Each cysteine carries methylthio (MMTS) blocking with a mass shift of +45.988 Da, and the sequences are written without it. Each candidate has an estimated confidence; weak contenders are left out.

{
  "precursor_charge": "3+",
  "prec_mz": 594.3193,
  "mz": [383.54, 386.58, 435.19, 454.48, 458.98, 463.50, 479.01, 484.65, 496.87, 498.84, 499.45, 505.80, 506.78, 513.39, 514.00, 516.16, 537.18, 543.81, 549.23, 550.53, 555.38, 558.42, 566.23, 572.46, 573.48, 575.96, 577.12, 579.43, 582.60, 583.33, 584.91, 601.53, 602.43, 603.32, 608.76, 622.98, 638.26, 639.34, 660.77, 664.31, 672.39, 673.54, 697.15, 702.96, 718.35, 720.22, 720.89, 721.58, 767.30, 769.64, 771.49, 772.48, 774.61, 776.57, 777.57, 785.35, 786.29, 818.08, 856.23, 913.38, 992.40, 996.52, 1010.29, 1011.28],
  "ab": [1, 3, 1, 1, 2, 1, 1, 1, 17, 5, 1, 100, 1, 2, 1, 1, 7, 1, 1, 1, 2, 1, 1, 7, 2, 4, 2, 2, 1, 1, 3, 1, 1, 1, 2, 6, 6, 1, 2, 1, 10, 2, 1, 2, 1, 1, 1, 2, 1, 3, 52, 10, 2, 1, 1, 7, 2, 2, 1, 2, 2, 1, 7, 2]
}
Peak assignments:
- 537.18: y5
- 638.26: y6
- 785.35: y7
- 1010.29: y10
- 505.80: y10(2+)
- 555.38: y11(2+)
- 672.39: b6
- 771.49: b7
- 498.84: b10(2+)
- 572.46: b11(2+)
- 622.98: b12(2+)
- 496.87: y10-H2O(2+)
- 639.34: y6 13C
- 673.54: b6 13C
- 772.48: b7 13C
- 786.29: y7 13C
- 1011.28: y10 13C
ID: KIVLFAVPGAFTPGCSK
Est. probability: 99%
Mods: only the fixed ones
Molecular formula: C83H133N19O20S2
Calculated mass: 1779.9416 Da
Mass error: -3.1 ppm
Bonds covered: 5 of 16
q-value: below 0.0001
Protein: Peroxiredoxin-5 (BEMITA_LOCUS13945, A0A9P0AQ96)

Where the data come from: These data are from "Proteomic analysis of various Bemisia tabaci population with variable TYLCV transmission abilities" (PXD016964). Sample: Bemisia tabaci. Adults ground in liquid nitrogen, TCA-acetone precipitation, urea solubilisation, DTT reduction, MMTS blocking, trypsin digestion, SPE desalting; nanoLC C18 on LTQ Orbitrap Velos, top-10 DDA, triplicate injections with blanks. Sample details: material: whole adult insects; medium: cotton seedlings. Digestion: trypsin. Instrument = LTQ Orbitrap Velos. Low-resolution MS/MS; allow 0.5 m/z on fragment masses.